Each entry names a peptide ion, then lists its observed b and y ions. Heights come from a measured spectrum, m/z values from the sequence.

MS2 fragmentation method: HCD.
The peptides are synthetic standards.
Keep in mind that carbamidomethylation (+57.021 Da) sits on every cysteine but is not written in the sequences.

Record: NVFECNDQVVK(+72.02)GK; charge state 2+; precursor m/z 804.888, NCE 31
"147.113","52.5" = y1
"204.134","96.2" = y2
"214.119","56.3" = b2
"361.187","34.3" = b3
"404.250","100.0" = y3
"490.230","10.0" = b4
"503.319","59.1" = y4
"602.387","23.7" = y5
"650.260","3.7" = b5
"730.446","21.6" = y6
"845.473","27.2" = y7
"959.516","14.8" = y8
"1119.546","3.7" = y9

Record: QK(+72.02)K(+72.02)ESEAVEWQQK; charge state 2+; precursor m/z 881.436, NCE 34
"147.113","22.6" = y1
"275.171","49.2" = y2
"329.182","81.9" = b2
"403.230","36.3" = y3
"522.764","2.4" = b8++
"529.298","32.5" = b3
"589.309","100.0" = y4
"658.341","6.5" = b4
"680.325","2.2" = b10++
"717.349","3.8" = y11++
"718.352","77.6" = y5
"817.407","36.6" = y12++
"817.420","36.6" = y6
"874.415","4.1" = b6
"888.457","45.4" = y7
"945.452","9.1" = b7
"1017.500","22.2" = y8
"1104.532","69.2" = y9
"1173.563","3.1" = b9
"1233.575","55.6" = y10
"1359.643","2.4" = b10
"1433.691","51.8" = y11
"1615.760","2.4" = b12

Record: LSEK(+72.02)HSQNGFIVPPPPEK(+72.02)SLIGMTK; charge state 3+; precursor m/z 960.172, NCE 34
"147.113","35.9" = y1
"201.123","37.6" = b2
"248.160","35.1" = y2
"330.166","19.4" = b3
"436.222","65.7" = y4
"527.252","14.9" = b9++
"588.321","19.7" = y10++
"600.786","19.4" = b10++
"636.847","64.8" = y11++
"667.341","15.9" = b5
"685.373","61.1" = y12++
"733.900","40.6" = y13++
"754.373","9.9" = b6
"882.432","9.5" = b7
"949.539","11.6" = y8
"996.474","11.9" = b8
"1053.496","35.0" = b9
"1175.634","22.2" = y10
"1200.564","100.0" = b10
"1272.687","82.3" = y11
"1313.648","33.0" = b11
"1369.740","38.3" = y12
"1412.717","20.4" = b12
"1466.792","63.4" = y13

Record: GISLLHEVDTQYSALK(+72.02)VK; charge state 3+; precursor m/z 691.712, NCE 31
"147.113","100.0" = y1
"171.113","57.0" = b2
"246.181","22.9" = y2
"258.145","39.2" = b3
"315.713","2.1" = y5++
"371.229","40.8" = b4
"440.761","28.7" = y7++
"446.297","17.2" = y3
"484.313","1.7" = b5
"504.790","78.3" = y8++
"559.381","18.7" = y4
"597.312","12.3" = b11++
"621.372","17.6" = b6
"630.419","42.7" = y5
"662.361","6.6" = y11++
"717.451","56.9" = y6
"726.883","2.2" = y12++
"880.514","80.6" = y7
"914.478","33.3" = b16++
"964.510","13.4" = b9
"1008.572","87.5" = y8

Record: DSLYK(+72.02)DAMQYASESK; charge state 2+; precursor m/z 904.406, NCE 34
"147.113","17.9" = y1
"203.066","25.5" = b2
"234.145","47.9" = y2
"316.150","67.6" = b3
"363.187","12.5" = y3
"450.219","62.2" = y4
"479.214","46.2" = b4
"521.257","48.9" = y5
"565.245","2.8" = y10++
"679.330","6.7" = b5
"684.320","61.7" = y6
"746.835","2.6" = y12++
"794.357","10.3" = b6
"812.378","31.2" = y7
"865.394","7.1" = b7
"943.419","39.4" = y8
"996.434","4.7" = b8
"1014.456","39.7" = y9
"1129.483","100.0" = y10
"1329.599","55.1" = y11
"1492.662","20.5" = y12

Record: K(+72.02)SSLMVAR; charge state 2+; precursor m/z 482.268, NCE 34
"175.119","38.8" = y1
"246.156","14.7" = y2
"288.155","15.3" = b2
"345.224","14.0" = y3
"375.187","11.4" = b3
"476.265","23.5" = y4
"589.349","15.8" = y5
"676.381","86.4" = y6
"763.413","100.0" = y7

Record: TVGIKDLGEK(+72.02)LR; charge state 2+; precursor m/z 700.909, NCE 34
"175.119","14.9" = y1
"201.123","12.4" = b2
"258.145","19.4" = b3
"288.203","2.0" = y2
"371.229","11.2" = b4
"614.351","8.3" = b6
"674.383","59.0" = y5
"787.467","100.0" = y6

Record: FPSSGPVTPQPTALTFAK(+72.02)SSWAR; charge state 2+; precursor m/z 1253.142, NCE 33
"175.119","11.5" = y1
"245.128","7.7" = b2
"332.160","6.9" = b3
"419.193","4.2" = b4
"476.214","7.5" = b5
"519.267","7.1" = y4
"606.299","15.1" = y5
"773.383","16.4" = b8
"806.416","6.2" = y6
"877.453","8.8" = y7
"998.494","6.0" = b10
"1015.539","8.3" = y18++
"1024.521","9.6" = y8
"1125.569","11.0" = y9
"1238.653","13.2" = y10
"1507.790","62.0" = y13
"1635.849","9.1" = y14
"1732.902","100.0" = y15
"1833.949","15.2" = y16

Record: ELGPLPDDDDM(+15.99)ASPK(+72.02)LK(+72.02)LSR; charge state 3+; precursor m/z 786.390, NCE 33
"175.119","100.0" = y1
"243.134","34.3" = b2
"300.155","24.2" = b3
"375.235","49.7" = y3
"575.351","89.7" = y4
"688.435","93.5" = y5
"722.372","16.5" = b7

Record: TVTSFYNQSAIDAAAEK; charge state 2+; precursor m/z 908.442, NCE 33
"147.113","16.9" = y1
"201.123","100.0" = b2
"276.155","19.5" = y2
"302.171","21.0" = b3
"347.193","34.1" = y3
"389.203","4.9" = b4
"394.711","2.4" = y8++
"418.230","27.5" = y4
"489.267","49.8" = y5
"536.271","4.0" = b5
"604.294","59.0" = y6
"717.378","29.9" = y7
"788.415","38.9" = y8
"875.447","66.4" = y9
"1003.505","26.3" = y10
"1117.548","63.0" = y11
"1280.612","54.7" = y12
"1427.680","20.4" = y13
"1514.712","12.3" = y14
"1615.760","12.4" = y15

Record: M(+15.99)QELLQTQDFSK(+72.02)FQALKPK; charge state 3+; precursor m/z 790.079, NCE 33
"147.113","17.0" = y1
"244.166","100.0" = y2
"276.101","54.3" = b2
"372.261","42.9" = y3
"405.144","57.9" = b3
"416.258","7.9" = y7++
"485.345","14.9" = y4
"516.316","5.5" = y8++
"518.228","42.3" = b4
"556.382","23.4" = y5
"631.312","20.4" = b5
"633.366","8.4" = y10++
"684.440","18.4" = y6
"690.880","5.1" = y11++
"754.909","8.5" = y12++
"759.371","9.7" = b6
"805.433","22.8" = y13++
"831.509","70.6" = y7
"869.462","15.8" = y14++
"926.004","17.6" = y15++
"982.546","10.7" = y16++
"1031.625","48.0" = y8
"1047.068","5.5" = y17++
"1103.504","4.3" = b9
"1118.657","37.2" = y9
"1265.725","24.4" = y10
"1380.752","35.5" = y11
"1508.811","13.8" = y12
"1609.858","17.2" = y13
"1737.917","3.3" = y14

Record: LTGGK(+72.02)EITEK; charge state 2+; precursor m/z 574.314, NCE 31
"147.113","18.5" = y1
"215.139","37.2" = b2
"265.153","0.2" = b5++
"272.160","0.5" = b3
"276.155","8.2" = y2
"329.182","1.9" = b4
"329.674","0.1" = b6++
"377.203","24.4" = y3
"410.227","2.8" = y6++
"436.740","0.1" = b8++
"438.737","3.4" = y7++
"467.248","7.9" = y8++
"490.287","13.6" = y4
"501.261","2.3" = b9++
"517.772","27.6" = y9++
"529.298","3.2" = b5
"619.330","17.1" = y5
"658.341","7.6" = b6
"771.425","1.0" = b7
"819.446","5.3" = y6
"872.472","0.5" = b8
"876.467","14.5" = y7
"933.489","100.0" = y8
"1001.515","0.3" = b9
"1034.536","33.1" = y9

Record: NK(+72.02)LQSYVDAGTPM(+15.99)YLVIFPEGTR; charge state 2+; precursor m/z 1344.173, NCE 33
"175.119","37.3" = y1
"315.166","100.0" = b2
"333.188","22.4" = y3
"428.250","53.7" = b3
"556.309","15.1" = b4
"559.283","99.8" = y5
"706.352","95.3" = y6
"819.436","42.9" = y7
"918.504","13.1" = y8
"1438.740","18.4" = y12
"1596.809","23.5" = y14

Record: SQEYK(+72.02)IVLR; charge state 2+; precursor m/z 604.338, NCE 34
"175.119","100.0" = y1
"216.098","52.4" = b2
"288.203","18.1" = y2
"345.140","9.8" = b3
"350.739","4.1" = y5++
"387.271","18.0" = y3
"500.355","24.2" = y4
"700.472","23.8" = y5
"863.535","42.8" = y6
"992.578","76.2" = y7